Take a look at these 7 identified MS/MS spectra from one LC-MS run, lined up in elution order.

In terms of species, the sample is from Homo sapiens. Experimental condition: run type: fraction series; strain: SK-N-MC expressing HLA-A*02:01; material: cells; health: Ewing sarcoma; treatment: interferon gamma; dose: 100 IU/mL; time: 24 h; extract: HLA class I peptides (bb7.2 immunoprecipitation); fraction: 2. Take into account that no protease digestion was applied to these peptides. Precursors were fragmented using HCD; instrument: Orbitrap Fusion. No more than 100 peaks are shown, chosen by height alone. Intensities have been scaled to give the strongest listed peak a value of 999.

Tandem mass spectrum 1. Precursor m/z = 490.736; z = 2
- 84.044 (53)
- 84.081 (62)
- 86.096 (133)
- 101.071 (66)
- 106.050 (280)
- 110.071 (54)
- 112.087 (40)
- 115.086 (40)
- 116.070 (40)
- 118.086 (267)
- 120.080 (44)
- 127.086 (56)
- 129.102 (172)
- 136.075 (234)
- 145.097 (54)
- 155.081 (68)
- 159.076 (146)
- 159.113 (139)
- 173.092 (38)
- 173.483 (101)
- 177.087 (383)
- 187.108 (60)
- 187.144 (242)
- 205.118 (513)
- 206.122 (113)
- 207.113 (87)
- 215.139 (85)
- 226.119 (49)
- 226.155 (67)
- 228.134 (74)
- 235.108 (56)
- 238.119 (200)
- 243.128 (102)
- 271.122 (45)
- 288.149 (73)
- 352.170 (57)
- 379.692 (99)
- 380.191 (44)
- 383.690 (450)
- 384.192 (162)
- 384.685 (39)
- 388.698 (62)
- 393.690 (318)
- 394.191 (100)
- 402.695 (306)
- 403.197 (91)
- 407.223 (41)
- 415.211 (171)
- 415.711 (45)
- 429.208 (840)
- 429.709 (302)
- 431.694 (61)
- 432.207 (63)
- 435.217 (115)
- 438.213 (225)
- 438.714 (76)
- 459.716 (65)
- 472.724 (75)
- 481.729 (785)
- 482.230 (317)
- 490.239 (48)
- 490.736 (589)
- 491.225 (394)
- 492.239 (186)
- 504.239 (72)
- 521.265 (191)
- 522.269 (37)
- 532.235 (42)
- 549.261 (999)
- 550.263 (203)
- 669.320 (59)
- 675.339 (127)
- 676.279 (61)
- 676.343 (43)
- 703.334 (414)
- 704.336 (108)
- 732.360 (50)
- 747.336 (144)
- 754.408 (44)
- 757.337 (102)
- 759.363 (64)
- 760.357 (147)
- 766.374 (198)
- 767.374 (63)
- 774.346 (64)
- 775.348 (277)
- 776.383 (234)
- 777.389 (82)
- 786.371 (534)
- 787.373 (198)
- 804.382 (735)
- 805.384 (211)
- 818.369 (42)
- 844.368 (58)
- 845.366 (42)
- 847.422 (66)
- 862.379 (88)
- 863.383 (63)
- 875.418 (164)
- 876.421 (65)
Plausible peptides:
1. RMFGGPGTAS, probability 0.99
Modified residues: none | Formula: C41H65N13O13S | Calculated mass: 979.4546 Da | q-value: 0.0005 | Protein match: Vimentin (VIM, P08670)
Peak labels:
m/z 549.261: b5
m/z 429.208: b9-18^2
m/z 481.729: prec-18^2
m/z 804.382: b8
m/z 490.736: prec^2
m/z 786.371: b8-18
m/z 703.334: b7
m/z 177.087: y2
m/z 393.690: b8-18^2
m/z 482.230: prec-18^2 iso1
m/z 402.695: b8^2
m/z 429.709: b9-18^2 iso1
m/z 106.050: y1
m/z 776.383: a8
m/z 438.213: b9^2
m/z 805.384: b8 iso1
m/z 550.263: b5 iso1
m/z 787.373: b8-18 iso1
m/z 521.265: a5
m/z 875.418: b9
m/z 159.076: y2-18
m/z 675.339: a7
m/z 435.217: b3
m/z 704.336: b7 iso1
m/z 394.191: b8-18^2 iso1
m/z 403.197: b8^2 iso1
m/z 777.389: a8 iso1
m/z 438.714: b9^2 iso1
m/z 288.149: b2
m/z 155.081: internal-GP
m/z 847.422: a9
m/z 876.421: b9 iso1
m/z 432.207: y5
m/z 352.170: b7^2
m/z 127.086: internal-GP-28
m/z 145.097: internal-TA-28
m/z 271.122: b2-17
m/z 120.080: imm(F)
m/z 676.343: a7 iso1
m/z 532.235: b5-17
m/z 407.223: a3
m/z 112.087: imm(R-17)
m/z 173.092: internal-TA
m/z 522.269: a5 iso1

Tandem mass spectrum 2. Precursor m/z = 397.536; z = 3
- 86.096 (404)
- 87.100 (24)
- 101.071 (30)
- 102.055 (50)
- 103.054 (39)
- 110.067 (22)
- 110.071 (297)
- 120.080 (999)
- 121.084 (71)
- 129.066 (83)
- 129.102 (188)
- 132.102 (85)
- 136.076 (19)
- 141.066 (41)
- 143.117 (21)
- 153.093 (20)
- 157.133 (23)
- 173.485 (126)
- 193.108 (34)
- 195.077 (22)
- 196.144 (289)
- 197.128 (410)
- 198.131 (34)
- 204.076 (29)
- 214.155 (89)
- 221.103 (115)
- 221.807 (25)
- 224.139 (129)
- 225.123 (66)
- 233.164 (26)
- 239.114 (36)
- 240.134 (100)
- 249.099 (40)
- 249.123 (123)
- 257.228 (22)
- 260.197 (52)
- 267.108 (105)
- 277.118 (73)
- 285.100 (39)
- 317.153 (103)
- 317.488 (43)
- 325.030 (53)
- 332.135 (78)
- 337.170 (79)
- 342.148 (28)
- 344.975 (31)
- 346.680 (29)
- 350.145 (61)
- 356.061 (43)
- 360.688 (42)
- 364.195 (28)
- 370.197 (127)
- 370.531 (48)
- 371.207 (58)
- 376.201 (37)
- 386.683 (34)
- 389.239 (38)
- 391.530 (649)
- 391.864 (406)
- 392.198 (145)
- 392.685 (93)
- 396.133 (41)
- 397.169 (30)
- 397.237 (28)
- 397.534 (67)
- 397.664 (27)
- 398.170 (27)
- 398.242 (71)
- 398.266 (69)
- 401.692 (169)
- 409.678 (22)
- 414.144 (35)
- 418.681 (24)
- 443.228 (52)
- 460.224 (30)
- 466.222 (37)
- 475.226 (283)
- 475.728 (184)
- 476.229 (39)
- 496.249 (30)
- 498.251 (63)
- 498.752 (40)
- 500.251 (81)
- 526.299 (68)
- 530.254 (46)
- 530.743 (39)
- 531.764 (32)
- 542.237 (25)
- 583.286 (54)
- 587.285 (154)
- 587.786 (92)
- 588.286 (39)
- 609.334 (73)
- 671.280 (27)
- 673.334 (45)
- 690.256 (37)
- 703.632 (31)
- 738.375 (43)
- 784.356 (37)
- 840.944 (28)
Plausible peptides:
1. QLFEM(ox)HEKL, probability 0.99
Modified residues: oxidation on M5 | Formula: C53H83N13O16S | Calculated mass: 1189.5801 Da | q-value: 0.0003 | Protein match: Telomere-associated protein RIF1 (RIF1, Q5UIP0)
Peak labels:
m/z 120.080: imm(F)
m/z 391.530: prec-18^3
m/z 391.864: prec-18^3 iso1
m/z 86.096: imm(L/I)
m/z 110.071: imm(H)
m/z 475.226: y7^2
m/z 475.728: y7^2 iso1
m/z 401.692: y6^2
m/z 392.198: prec-18^3 iso2
m/z 224.139: b2-18
m/z 249.123: internal-FE-28
m/z 267.108: internal-HE
m/z 317.153: y7^3
m/z 392.685: y6-18^2
m/z 214.155: a2
m/z 132.102: y1
m/z 500.251: b4-18
m/z 337.170: y5^2
m/z 609.334: y5-64
m/z 277.118: internal-FE
m/z 121.084: imm(F) iso1
m/z 526.299: y4
m/z 397.534: prec^3
m/z 225.123: b2-17
m/z 371.207: b3-18
m/z 260.197: y2
m/z 443.228: y7-64^2
m/z 102.055: imm(E)
m/z 530.254: b8^2
m/z 673.334: y5
m/z 317.488: y7^3 iso1
m/z 738.375: y6-64
m/z 396.133: internal-EM(ox)H-18
m/z 249.099: internal-HE-18
m/z 476.229: y7^2 iso2
m/z 285.100: internal-M(ox)H
m/z 389.239: y3
m/z 466.222: y7-18^2
m/z 376.201: prec-64^3
m/z 239.114: internal-HE-28
m/z 414.144: internal-EM(ox)H
m/z 531.764: y8^2
m/z 101.071: a1
m/z 542.237: internal-M(ox)HEK
m/z 87.100: imm(L/I) iso1

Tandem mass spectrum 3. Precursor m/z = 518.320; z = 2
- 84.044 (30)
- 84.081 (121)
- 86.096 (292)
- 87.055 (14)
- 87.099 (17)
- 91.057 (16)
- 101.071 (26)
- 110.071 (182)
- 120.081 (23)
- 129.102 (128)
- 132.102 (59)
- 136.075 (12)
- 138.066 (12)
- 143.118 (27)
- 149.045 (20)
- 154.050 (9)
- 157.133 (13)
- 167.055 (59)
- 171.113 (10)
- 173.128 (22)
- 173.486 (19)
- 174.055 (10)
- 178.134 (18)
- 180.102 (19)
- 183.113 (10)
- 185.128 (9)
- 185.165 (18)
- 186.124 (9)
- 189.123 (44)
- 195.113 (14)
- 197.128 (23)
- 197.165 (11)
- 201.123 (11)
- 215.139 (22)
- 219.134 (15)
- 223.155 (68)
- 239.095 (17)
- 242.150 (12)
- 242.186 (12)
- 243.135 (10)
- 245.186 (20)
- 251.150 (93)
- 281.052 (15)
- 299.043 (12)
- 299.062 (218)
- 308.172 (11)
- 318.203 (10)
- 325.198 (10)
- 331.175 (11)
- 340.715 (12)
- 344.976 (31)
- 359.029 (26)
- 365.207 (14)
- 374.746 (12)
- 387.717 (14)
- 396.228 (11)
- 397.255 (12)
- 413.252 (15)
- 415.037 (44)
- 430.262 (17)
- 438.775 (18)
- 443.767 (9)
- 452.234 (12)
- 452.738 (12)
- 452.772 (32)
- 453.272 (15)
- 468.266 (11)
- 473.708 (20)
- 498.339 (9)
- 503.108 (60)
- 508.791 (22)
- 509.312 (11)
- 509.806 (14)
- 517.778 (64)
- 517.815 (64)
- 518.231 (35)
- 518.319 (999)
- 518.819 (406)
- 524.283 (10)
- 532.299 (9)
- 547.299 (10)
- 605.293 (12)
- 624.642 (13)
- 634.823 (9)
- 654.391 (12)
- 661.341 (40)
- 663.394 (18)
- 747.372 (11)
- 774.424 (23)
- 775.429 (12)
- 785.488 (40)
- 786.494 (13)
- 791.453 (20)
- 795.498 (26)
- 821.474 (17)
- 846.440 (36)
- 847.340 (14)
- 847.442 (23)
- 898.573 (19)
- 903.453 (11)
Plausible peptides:
1. HLGKNLQLL, probability 0.99
Modified residues: none | Formula: C47H82N14O12 | Calculated mass: 1034.6237 Da | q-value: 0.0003 | Protein match: Eukaryotic translation initiation factor 3 subunit H (EIF3H, O15372)
Peak labels:
m/z 518.319: prec^2
m/z 518.819: prec^2 iso1
m/z 86.096: imm(L/I)
m/z 110.071: imm(H)
m/z 84.081: imm(K-17)
m/z 251.150: b2
m/z 223.155: a2
m/z 132.102: y1
m/z 785.488: y7
m/z 452.772: b8^2
m/z 84.044: imm(Q-17)
m/z 101.071: imm(Q)
m/z 774.424: b7-17
m/z 791.453: b7
m/z 245.186: y2
m/z 898.573: y8
m/z 663.394: b6
m/z 87.099: imm(L/I) iso1
m/z 453.272: b8^2 iso1
m/z 413.252: internal-LGKN
m/z 387.717: b7-17^2
m/z 509.806: prec-17^2
m/z 87.055: imm(N)
m/z 786.494: y7 iso1
m/z 775.429: b7-17 iso1
m/z 308.172: b3
m/z 396.228: b7^2
m/z 509.312: prec-18^2
m/z 443.767: b8-18^2
m/z 532.299: b5-18

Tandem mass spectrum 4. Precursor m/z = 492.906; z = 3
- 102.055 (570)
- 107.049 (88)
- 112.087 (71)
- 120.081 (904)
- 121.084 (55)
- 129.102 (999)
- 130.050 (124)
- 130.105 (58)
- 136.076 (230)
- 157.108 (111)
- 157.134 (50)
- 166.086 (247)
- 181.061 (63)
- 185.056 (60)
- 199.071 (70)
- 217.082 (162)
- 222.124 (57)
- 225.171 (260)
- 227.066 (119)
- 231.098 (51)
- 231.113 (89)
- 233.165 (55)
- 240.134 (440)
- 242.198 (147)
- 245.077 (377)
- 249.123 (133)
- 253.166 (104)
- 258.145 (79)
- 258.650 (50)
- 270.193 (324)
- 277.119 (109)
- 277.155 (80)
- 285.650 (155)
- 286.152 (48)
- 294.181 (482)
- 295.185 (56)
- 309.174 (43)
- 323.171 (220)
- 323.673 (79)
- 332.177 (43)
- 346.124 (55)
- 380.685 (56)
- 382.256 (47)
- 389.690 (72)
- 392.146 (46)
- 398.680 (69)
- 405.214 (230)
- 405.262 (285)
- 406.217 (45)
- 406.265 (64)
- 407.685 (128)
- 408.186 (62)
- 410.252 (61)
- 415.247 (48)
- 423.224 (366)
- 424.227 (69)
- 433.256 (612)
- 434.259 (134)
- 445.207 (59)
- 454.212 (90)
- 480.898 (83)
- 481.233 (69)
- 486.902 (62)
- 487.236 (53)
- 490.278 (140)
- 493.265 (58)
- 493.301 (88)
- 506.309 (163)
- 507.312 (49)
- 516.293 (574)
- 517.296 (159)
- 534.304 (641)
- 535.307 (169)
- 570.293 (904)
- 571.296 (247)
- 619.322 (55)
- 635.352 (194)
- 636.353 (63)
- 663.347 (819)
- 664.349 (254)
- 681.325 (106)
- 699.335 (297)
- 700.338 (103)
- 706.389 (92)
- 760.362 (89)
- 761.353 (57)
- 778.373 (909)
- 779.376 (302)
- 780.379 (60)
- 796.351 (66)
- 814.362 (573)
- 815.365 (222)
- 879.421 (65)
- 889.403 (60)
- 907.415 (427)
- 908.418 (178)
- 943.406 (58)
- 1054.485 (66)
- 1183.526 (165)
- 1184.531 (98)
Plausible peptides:
1. RLYTEDEFEKF, probability 0.99
Modified residues: none | Formula: C68H97N15O22 | Calculated mass: 1475.6933 Da | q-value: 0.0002 | Protein match: ATP-dependent RNA helicase DHX33 (DHX33, Q9H6R0)
Peak labels:
m/z 778.373: b6
m/z 120.081: imm(F)
m/z 570.293: y4
m/z 663.347: b5
m/z 534.304: b4
m/z 433.256: b3
m/z 516.293: b4-18
m/z 814.362: y6
m/z 102.055: imm(E)
m/z 294.181: y2
m/z 240.134: internal-EK-18
m/z 907.415: b7
m/z 245.077: internal-ED
m/z 423.224: y3
m/z 270.193: b2
m/z 779.376: b6 iso1
m/z 699.335: y5
m/z 405.262: a3
m/z 664.349: b5 iso1
m/z 166.086: y1
m/z 571.296: y4 iso1
m/z 405.214: y3-18
m/z 136.076: imm(Y)
m/z 815.365: y6 iso1
m/z 323.171: b5-18^2
m/z 635.352: a5
m/z 908.418: b7 iso1
m/z 535.307: b4 iso1
m/z 1183.526: b9
m/z 506.309: a4
m/z 217.082: internal-ED-28
m/z 517.296: b4-18 iso1
m/z 285.650: y4^2
m/z 242.198: a2
m/z 434.259: b3 iso1
m/z 249.123: internal-EF-28
m/z 407.685: y6^2
m/z 227.066: internal-ED-18
m/z 277.119: internal-EF
m/z 681.325: y5-18
m/z 253.166: b2-17
m/z 700.338: y5 iso1
m/z 1184.531: b9 iso1
m/z 454.212: b7^2
m/z 760.362: b6-18
m/z 277.155: y2-17
m/z 323.673: b5-18^2 iso1
m/z 258.145: internal-EK
m/z 389.690: b6^2
m/z 112.087: imm(R-17)
m/z 424.227: y3 iso1
m/z 398.680: y6-18^2
m/z 1054.485: b8
m/z 796.351: y6-18
m/z 879.421: a7
m/z 406.265: a3 iso1
m/z 636.353: a5 iso1
m/z 486.902: prec-18^3
m/z 408.186: y6^2 iso1
m/z 780.379: b6 iso2
m/z 889.403: b7-18
m/z 445.207: b7-18^2
m/z 943.406: y7
m/z 761.353: b6-17
m/z 295.185: y2 iso1
m/z 380.685: b6-18^2
m/z 346.124: internal-TED
m/z 121.084: imm(F) iso1
m/z 487.236: prec-18^3 iso1
m/z 231.098: internal-TE
m/z 258.650: b4-18^2
m/z 507.312: a4 iso1
m/z 286.152: y4^2 iso1
m/z 415.247: b3-18
m/z 392.146: internal-DEF
m/z 406.217: y3-18 iso1
m/z 332.177: b5^2

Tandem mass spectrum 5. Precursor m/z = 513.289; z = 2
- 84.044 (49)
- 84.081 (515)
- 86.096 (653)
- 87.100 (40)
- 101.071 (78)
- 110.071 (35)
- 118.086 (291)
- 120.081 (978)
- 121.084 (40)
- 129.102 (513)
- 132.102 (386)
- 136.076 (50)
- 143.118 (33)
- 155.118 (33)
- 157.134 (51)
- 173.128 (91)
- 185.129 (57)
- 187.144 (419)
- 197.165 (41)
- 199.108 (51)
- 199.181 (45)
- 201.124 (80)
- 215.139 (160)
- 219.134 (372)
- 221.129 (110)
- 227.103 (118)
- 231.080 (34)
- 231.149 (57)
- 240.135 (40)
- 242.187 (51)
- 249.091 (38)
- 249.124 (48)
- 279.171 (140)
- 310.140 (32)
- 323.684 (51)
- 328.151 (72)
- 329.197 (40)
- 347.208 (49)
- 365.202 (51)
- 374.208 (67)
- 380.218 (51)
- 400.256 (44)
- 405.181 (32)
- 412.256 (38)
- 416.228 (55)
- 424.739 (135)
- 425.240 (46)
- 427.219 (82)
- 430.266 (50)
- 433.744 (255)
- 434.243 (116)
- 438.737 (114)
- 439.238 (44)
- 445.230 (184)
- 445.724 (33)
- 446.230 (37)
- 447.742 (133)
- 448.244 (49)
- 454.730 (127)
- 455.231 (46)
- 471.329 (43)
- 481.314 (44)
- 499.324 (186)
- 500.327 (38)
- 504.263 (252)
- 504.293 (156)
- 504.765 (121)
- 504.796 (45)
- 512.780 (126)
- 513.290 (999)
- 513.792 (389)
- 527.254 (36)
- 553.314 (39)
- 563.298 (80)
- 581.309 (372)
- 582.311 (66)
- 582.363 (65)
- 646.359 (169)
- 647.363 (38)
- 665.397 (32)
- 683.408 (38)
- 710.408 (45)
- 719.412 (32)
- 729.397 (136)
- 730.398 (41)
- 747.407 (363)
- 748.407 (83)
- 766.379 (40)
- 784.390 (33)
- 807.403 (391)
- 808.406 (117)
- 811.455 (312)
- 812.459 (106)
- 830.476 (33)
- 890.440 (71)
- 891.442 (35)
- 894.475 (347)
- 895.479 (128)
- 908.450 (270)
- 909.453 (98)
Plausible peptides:
1. KIGTVM(ox)TFL, probability 0.99
Modified residues: oxidation on M6 | Formula: C47H80N10O13S | Calculated mass: 1024.5627 Da | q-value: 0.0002 | Protein match: D-dopachrome decarboxylase (DDT, P30046)
Peak labels:
m/z 513.290: prec^2
m/z 120.081: imm(F)
m/z 86.096: imm(L/I)
m/z 84.081: imm(K-17)
m/z 513.792: prec^2 iso1
m/z 132.102: y1
m/z 747.407: b7
m/z 894.475: b8
m/z 499.324: b5
m/z 646.359: b6
m/z 279.171: y2
m/z 729.397: b7-18
m/z 447.742: b8^2
m/z 895.479: b8 iso1
m/z 438.737: b8-18^2
m/z 748.407: b7 iso1
m/z 374.208: b7^2
m/z 582.363: b6-64
m/z 323.684: b6^2
m/z 365.202: b7-18^2
m/z 242.187: b2
m/z 380.218: y3
m/z 448.244: b8^2 iso1
m/z 439.238: b8-18^2 iso1
m/z 481.314: b5-18
m/z 400.256: b4
m/z 471.329: a5
m/z 730.398: b7-18 iso1
m/z 87.100: imm(L/I) iso1
m/z 766.379: y7-18
m/z 121.084: imm(F) iso1
m/z 500.327: b5 iso1
m/z 647.363: b6 iso1
m/z 683.408: b7-64
m/z 527.254: y4
m/z 830.476: b8-64
m/z 784.390: y7
m/z 719.412: a7
m/z 405.181: internal-GTVM(ox)
Looks chimeric with: KAFSFPETV, 2+, precursor 513.27. Ions: y1 118.086, y2 219.134, b3 347.208, b4 434.243, y4 445.230, b5 581.309, b7 807.403, b8 908.450

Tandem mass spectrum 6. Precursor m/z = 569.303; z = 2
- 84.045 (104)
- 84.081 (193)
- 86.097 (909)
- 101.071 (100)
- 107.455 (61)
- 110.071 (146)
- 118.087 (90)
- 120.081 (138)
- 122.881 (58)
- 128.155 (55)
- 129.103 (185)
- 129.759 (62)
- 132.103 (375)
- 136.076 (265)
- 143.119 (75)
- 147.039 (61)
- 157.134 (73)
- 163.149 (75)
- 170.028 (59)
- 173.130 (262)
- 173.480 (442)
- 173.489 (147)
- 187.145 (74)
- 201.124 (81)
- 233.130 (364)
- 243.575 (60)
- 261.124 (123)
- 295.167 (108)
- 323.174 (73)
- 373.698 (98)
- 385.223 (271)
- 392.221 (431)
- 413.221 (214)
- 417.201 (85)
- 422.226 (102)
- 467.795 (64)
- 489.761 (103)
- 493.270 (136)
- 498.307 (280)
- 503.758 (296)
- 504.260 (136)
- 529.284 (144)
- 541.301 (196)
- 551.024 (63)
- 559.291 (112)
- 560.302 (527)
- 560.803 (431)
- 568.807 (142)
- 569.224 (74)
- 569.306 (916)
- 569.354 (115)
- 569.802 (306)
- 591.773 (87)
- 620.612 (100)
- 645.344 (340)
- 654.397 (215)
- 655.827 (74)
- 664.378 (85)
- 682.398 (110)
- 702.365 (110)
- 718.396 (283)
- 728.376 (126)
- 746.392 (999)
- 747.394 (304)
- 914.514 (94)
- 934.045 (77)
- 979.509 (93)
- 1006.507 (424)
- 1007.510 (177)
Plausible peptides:
1. RLDLM(ox)TPYL, probability 0.99
Modified residues: oxidation on M5 | Formula: C51H84N12O15S | Calculated mass: 1136.5900 Da | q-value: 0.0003 | Protein match: Protein arginine N-methyltransferase 9 (PRMT9, Q6P2P2)
Peak labels:
m/z 746.392: b6
m/z 569.306: prec^2
m/z 86.097: imm(L/I)
m/z 560.302: prec-18^2
m/z 392.221: y3
m/z 560.803: prec-18^2 iso1
m/z 1006.507: b8
m/z 132.103: y1
m/z 233.130: internal-PY-28
m/z 645.344: b5
m/z 747.394: b6 iso1
m/z 503.758: b8^2
m/z 718.396: a6
m/z 498.307: b4
m/z 385.223: b3
m/z 136.076: imm(Y)
m/z 413.221: b7-18^2
m/z 1007.510: b8 iso1
m/z 504.260: b8^2 iso1
m/z 493.270: y4
m/z 728.376: b6-18
m/z 261.124: internal-PY
m/z 295.167: y2
m/z 422.226: b7^2
m/z 373.698: b6^2
m/z 323.174: b5^2

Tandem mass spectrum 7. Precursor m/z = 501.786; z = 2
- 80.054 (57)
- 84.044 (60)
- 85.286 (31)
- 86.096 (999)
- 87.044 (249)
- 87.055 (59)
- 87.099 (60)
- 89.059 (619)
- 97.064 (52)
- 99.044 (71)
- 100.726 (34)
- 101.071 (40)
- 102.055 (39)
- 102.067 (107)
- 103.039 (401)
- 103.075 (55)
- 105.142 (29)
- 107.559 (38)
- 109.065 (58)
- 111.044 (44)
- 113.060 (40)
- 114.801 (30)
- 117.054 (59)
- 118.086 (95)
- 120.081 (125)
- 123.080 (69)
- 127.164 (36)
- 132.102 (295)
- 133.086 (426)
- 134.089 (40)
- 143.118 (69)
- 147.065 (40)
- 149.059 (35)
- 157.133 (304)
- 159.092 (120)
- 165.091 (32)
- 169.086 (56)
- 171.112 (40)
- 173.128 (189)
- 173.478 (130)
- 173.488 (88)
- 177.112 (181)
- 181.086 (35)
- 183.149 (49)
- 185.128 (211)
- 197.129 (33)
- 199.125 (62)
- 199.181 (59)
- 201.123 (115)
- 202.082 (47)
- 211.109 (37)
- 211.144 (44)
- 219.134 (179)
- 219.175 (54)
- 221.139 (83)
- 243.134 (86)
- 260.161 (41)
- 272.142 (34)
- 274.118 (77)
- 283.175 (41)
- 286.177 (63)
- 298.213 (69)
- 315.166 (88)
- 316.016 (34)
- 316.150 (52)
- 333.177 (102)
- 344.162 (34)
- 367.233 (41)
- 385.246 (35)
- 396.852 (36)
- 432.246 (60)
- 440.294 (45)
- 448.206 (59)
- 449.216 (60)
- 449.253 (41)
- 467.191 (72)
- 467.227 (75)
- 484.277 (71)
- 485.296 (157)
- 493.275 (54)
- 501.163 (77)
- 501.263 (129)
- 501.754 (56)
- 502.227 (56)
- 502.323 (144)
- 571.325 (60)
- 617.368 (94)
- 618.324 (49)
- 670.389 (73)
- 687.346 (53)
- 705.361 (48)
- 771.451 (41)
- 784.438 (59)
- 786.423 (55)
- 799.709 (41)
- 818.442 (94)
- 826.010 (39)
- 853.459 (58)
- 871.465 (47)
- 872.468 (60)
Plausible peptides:
1. ALLSWVNSL, probability 0.99
Modified residues: none | Formula: C47H75N11O13 | Calculated mass: 1001.5546 Da | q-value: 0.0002 | Protein match: Nuclear mitotic apparatus protein 1 (NUMA1, Q14980)
Peak labels:
m/z 86.096: imm(L/I)
m/z 157.133: a2
m/z 132.102: y1
m/z 185.128: b2
m/z 219.134: y2
m/z 159.092: imm(W)
m/z 201.123: y2-18
m/z 333.177: y3
m/z 818.442: y7
m/z 315.166: y3-18
m/z 670.389: b6
m/z 298.213: b3
m/z 432.246: y4
m/z 87.099: imm(L/I) iso1
m/z 571.325: b5
m/z 87.055: imm(N)
m/z 784.438: b7
m/z 853.459: b8-18
m/z 493.275: prec-17^2
m/z 687.346: y6-18
m/z 316.150: y3-17
m/z 618.324: y5
m/z 705.361: y6
m/z 871.465: b8
m/z 367.233: b4-18
m/z 385.246: b4